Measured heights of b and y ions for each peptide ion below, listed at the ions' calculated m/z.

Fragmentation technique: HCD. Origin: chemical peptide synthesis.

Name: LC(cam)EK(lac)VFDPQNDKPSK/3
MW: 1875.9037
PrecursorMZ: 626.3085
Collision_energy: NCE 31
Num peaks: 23
147.113 22 y1
230.150 1 y4²⁺
234.145 9 y2
331.198 30 y3
344.685 2 y6²⁺
351.678 1 b5²⁺
457.241 100 y8²⁺
459.293 19 y4
514.754 6 y9²⁺
574.320 6 y5
588.288 14 y10²⁺
603.281 1 b4
637.822 6 y11²⁺
702.349 3 b5
737.880 4 y12²⁺
802.402 6 y13²⁺
816.421 9 y7
865.906 1 b14²⁺
913.474 58 y8
1028.501 11 y9
1175.569 17 y10
1189.556 1 b9
1274.638 7 y11

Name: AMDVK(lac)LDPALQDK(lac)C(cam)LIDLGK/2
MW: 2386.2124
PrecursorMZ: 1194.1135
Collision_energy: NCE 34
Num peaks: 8
147.113 49 y1
204.134 41 y2
317.218 25 y3
318.112 100 b3
417.180 28 b4
432.245 47 y4
617.296 36 b5
1126.581 18 b10

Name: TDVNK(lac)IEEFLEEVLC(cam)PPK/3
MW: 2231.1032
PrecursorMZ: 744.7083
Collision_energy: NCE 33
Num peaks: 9
147.113 94 y1
171.113 10 y3²⁺
217.082 25 b2
244.166 6 y2
316.150 82 b3
341.218 10 y3
430.193 100 b4
501.243 9 b8²⁺
872.436 12 b7

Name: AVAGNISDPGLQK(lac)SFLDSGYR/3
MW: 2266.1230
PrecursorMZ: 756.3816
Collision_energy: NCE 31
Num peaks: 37
171.113 45 b2
175.119 25 y1
241.622 1 y4²⁺
242.150 15 b3
299.171 5 b4
338.182 6 y2
355.677 1 y6²⁺
395.204 14 y3
429.211 8 y7²⁺
482.236 58 y4
526.298 24 b6
572.785 4 y9²⁺
597.263 51 y5
613.330 2 b7
636.815 1 y10²⁺
662.349 3 b13²⁺
710.347 62 y6
728.357 27 b8
770.394 30 y13²⁺
825.410 6 b9
827.907 1 y14²⁺
857.415 54 y7
882.432 22 b10
927.965 1 y16²⁺
944.447 100 y8
965.481 1 b19²⁺
995.516 10 b11
1123.574 11 b12
1144.563 35 y9
1272.622 13 y10
1323.690 1 b13
1385.706 1 y11
1410.722 1 b14
1442.727 1 y12
1539.780 5 y13
1557.791 1 b15
1654.807 1 y14

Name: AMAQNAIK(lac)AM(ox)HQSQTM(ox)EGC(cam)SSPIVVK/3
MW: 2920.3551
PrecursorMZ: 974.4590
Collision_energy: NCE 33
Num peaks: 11
147.113 34 y1
203.085 100 b2
246.181 36 y2
274.122 39 b3
345.250 38 y3
516.224 17 b5
555.386 72 y5
587.261 23 b6
642.419 14 y6
729.451 18 y7
946.503 18 y9

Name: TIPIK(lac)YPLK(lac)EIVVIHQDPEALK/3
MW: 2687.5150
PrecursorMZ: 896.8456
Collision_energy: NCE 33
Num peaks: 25
147.113 26 y1
215.139 29 b2
260.197 21 y2
312.192 8 b3
331.234 14 y3
443.258 7 b7²⁺
469.241 18 y8²⁺
525.783 7 y9²⁺
557.329 100 y5
575.317 23 y10²⁺
672.356 13 y6
788.455 17 b6
800.415 25 y7
845.972 10 y14²⁺
937.474 65 y8
951.041 60 y16²⁺
1032.572 42 y17²⁺
1050.558 37 y9
1132.630 18 y18²⁺
1149.626 39 y10
1248.695 29 y11
1361.779 17 y12
1490.821 18 y13
1690.937 6 y14
1901.074 12 y16

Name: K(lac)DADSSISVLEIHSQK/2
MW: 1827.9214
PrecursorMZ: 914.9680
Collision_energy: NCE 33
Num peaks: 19
147.113 26 y1
275.171 12 y2
316.150 84 b2
362.203 52 y3
387.187 62 b3
499.262 87 y4
502.214 49 b4
589.246 12 b5
612.346 46 y5
741.389 45 y6
854.473 60 y7
953.541 33 y8
1040.573 100 y9
1153.658 26 y10
1240.690 23 y11
1327.722 24 y12
1442.749 25 y13
1513.786 23 y14
1628.813 12 y15

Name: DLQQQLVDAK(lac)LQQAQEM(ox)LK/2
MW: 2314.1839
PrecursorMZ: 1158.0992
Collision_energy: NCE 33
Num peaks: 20
147.113 21 y1
229.118 28 b2
260.197 10 y2
357.177 100 b3
407.232 19 y3
485.235 27 b4
536.275 22 y4
613.294 47 b5
664.333 30 y5
726.378 33 b6
735.371 40 y6
825.446 14 b7
863.429 15 y7
991.488 35 y8
1104.572 46 y9
1304.688 15 y10
1375.725 29 y11
1490.752 48 y12
1589.820 23 y13
1702.904 22 y14

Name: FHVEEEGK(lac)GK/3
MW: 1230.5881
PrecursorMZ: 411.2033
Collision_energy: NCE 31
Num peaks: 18
147.113 41 y1
192.605 1 b3²⁺
204.134 75 y2
231.140 6 y4²⁺
285.135 76 b2
321.648 1 b5²⁺
384.203 53 b3
404.250 20 y3
424.703 1 y7²⁺
461.272 100 y4
474.238 1 y8²⁺
513.246 32 b4
514.738 1 b8²⁺
590.314 24 y5
642.288 27 b5
719.357 3 y6
771.331 2 b6
828.352 1 b7

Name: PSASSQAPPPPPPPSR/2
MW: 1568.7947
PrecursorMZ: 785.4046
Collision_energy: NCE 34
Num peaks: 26
175.119 4 y1
185.092 3 b2
256.129 5 b3
343.161 6 b4
359.204 1 y3
422.737 5 y8²⁺
430.193 1 b5
456.257 4 y4
471.264 9 y9²⁺
553.309 7 y5
558.252 4 b6
629.289 9 b7
650.362 9 y6
726.342 2 b8
747.415 20 y7
823.394 1 b9
844.468 21 y8
920.447 2 b10
941.520 100 y9
1012.557 17 y10
1017.500 1 b11
1114.553 1 b12
1140.616 4 y11
1227.648 4 y12
1314.680 3 y13
1385.717 1 y14

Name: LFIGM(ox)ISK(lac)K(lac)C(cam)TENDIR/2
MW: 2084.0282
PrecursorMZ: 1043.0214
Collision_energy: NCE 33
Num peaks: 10
175.119 26 y1
261.160 46 b2
288.203 100 y2
403.230 10 y3
431.265 11 b4
517.273 16 y4
578.301 12 b5
646.315 7 y5
747.363 20 y6
1338.680 7 b10